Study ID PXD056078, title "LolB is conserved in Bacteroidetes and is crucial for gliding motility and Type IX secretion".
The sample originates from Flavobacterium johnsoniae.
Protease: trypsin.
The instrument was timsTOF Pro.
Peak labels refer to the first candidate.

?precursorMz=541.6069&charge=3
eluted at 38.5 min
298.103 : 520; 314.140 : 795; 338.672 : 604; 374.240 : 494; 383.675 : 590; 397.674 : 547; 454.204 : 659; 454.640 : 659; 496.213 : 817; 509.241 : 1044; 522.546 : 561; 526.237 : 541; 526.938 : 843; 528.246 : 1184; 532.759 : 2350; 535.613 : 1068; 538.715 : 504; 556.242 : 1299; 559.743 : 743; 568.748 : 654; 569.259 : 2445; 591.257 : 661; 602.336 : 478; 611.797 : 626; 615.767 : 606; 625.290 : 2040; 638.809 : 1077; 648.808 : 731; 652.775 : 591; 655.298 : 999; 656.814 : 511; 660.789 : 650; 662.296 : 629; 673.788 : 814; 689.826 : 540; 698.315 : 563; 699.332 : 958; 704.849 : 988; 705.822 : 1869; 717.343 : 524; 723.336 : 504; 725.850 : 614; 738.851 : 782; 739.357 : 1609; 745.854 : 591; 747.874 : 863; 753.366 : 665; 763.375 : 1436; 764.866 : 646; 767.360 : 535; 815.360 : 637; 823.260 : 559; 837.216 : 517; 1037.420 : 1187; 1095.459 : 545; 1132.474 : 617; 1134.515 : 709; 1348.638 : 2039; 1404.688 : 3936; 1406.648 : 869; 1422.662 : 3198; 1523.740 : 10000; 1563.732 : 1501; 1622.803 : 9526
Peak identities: -
Best candidate: none found
Neutral mass: 1621.799 Da